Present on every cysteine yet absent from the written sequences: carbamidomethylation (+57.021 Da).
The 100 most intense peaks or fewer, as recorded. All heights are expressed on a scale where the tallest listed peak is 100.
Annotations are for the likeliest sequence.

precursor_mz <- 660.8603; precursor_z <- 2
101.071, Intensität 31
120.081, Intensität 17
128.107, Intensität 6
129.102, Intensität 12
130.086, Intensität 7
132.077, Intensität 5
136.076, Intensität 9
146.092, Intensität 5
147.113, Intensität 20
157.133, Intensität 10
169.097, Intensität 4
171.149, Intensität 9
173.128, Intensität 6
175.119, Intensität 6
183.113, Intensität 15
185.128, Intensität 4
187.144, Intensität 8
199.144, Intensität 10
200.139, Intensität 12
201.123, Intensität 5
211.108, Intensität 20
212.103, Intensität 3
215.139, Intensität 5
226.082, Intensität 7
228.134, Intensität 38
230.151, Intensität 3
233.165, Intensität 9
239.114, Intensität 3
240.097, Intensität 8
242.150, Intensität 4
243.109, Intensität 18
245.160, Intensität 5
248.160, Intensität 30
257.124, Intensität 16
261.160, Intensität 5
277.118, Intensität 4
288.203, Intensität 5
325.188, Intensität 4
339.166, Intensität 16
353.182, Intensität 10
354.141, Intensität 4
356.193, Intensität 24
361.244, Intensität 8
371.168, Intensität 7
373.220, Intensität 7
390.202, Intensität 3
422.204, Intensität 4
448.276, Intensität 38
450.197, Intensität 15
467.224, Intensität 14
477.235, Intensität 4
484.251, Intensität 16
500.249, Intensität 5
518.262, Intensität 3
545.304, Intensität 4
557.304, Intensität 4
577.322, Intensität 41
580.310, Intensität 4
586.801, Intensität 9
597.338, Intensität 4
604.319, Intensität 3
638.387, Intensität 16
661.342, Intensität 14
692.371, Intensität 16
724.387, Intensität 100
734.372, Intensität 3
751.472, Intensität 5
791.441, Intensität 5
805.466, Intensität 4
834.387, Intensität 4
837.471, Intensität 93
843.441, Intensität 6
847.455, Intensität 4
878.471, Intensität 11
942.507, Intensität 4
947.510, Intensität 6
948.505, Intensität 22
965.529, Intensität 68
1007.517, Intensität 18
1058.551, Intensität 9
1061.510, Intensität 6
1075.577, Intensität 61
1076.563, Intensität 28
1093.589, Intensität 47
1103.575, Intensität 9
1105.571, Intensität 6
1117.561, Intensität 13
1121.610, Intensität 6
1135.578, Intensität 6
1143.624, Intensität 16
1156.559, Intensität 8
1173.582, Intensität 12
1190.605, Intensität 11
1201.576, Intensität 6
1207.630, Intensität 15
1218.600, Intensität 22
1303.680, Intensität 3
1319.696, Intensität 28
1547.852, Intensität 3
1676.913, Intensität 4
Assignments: y1 147.11, y2 248.16, y3 361.24, y4 448.28, y5 577.32, y6 724.39, y7 837.47, y8 965.53, y9 1093.59, y10 1207.63, y10^2 604.32, b2 228.13, b3 356.19, b4 484.25, b5 597.34, y1-18 129.10, y1-17 130.09, y2-18 230.15, y8-17 948.51, y9-18 1075.58, y9-17 1076.56, y10-17 1190.61, b2-17 211.11, b3-17 339.17, b4-17 467.22, b5-17 580.31, a2 200.14, internal SI-28 173.13, internal SI-18 183.11, internal IT-28 187.14, internal SI 201.12, internal IT 215.14, internal LF-28 233.17, internal QL 242.15, internal NQ 243.11, internal QQ 257.12, internal LF 261.16, internal FE 277.12, internal NQQ 371.17, internal LFE 390.20, internal LFES 477.24, internal QLFE 518.26, Imm-Q 101.07, Imm-F 120.08
Top hit: LNQQLFESITK
Probability: 99%
Mods: none | Molecular formula: C59H97N15O19 | Precursor error: -1.9 ppm | Cleavages seen: 10 of 10 | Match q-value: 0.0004 | Stretches of unproven order: none

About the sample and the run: This sample is of Nicotiana benthamiana origin. Recorded for this sample: material: leaf nuclear fractions and isolated Cajal bodies; extract: fluorescence-activated sorted nuclei and particles, crosslink reversed; method: label-free, Orbitrap Exploris 480, top20 HCD; pooled peak list. Proteins were subjected to digestion with trypsin. Multiply charged fragments may be listed at their singly charged m/z, since the data were charge-deconvoluted.